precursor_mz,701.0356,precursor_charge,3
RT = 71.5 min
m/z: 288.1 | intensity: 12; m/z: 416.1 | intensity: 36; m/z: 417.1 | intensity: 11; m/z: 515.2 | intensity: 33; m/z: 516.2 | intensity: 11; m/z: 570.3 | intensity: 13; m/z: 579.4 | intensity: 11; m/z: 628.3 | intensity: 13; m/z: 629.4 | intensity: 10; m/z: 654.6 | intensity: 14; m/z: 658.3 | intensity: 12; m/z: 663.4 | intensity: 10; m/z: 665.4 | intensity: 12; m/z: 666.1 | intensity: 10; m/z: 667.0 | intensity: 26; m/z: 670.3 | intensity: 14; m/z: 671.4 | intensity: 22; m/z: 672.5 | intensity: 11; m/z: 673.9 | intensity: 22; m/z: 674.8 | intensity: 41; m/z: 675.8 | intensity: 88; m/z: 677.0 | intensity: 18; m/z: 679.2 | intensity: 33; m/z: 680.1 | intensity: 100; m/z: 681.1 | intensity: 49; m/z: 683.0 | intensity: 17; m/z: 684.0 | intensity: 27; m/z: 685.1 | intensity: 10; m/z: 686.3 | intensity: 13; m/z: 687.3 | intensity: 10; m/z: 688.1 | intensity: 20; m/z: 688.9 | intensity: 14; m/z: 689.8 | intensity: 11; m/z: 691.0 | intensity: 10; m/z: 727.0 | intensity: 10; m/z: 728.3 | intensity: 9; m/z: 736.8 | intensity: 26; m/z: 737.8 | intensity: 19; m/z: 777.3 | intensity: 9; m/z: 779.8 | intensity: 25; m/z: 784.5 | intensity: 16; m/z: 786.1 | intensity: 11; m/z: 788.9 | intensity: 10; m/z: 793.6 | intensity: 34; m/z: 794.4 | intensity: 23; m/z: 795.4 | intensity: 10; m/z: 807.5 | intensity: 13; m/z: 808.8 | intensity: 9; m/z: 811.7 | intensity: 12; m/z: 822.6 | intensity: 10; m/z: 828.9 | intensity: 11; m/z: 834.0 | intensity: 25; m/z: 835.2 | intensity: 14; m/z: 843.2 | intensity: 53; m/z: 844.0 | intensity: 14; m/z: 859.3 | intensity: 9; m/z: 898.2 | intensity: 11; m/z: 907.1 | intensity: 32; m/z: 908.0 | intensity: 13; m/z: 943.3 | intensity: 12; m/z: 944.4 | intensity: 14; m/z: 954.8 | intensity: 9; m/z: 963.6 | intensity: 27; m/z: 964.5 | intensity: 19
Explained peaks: nothing assigned
Potential peptides: not identified

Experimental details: The protease here was trypsin. Note that fragmentation was by CID. Low-resolution MS/MS; allow 0.5 m/z on fragment masses.